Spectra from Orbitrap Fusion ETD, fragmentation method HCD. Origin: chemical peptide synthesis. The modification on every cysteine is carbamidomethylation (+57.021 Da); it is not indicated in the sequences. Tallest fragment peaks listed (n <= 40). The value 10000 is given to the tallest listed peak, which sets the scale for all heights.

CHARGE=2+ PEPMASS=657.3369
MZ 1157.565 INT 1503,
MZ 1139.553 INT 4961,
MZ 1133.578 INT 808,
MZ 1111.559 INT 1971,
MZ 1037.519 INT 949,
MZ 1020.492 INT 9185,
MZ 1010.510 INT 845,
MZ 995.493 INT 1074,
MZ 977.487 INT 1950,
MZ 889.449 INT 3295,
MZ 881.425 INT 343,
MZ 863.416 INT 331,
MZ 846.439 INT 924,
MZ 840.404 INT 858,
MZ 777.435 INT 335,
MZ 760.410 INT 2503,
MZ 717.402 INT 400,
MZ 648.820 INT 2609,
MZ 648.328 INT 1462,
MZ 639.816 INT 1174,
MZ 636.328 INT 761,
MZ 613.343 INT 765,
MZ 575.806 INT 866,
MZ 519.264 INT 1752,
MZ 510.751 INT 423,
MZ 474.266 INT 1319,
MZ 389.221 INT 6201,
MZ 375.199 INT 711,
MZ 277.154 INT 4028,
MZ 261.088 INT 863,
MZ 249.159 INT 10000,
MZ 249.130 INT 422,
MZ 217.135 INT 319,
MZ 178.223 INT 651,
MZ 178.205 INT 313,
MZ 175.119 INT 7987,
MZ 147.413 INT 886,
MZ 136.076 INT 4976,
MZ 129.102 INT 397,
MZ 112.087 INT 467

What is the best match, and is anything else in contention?
YIMEFRVAER (confidence 99%)

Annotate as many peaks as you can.
ion	m/z
a2	249.159
y8-NH3	1020.492
y1	175.119
y6 2+	389.221
imm Y	136.076
b9	1139.553
b2	277.154
y7-NH3	889.449
parent-NH3 2+	648.820
y6-NH3	760.410
a9	1111.559
y8 2+	519.264
parent-H2O 2+	648.328
y4	474.266
y8	1037.519
y9 2+	575.806
int(ME)	261.088
b6	840.404
b8	1010.510
y9-NH3	1133.578
y5-NH3	613.343
y3	375.199
imm R-NH3	112.087
y8-NH3 2+	510.751
y6	777.435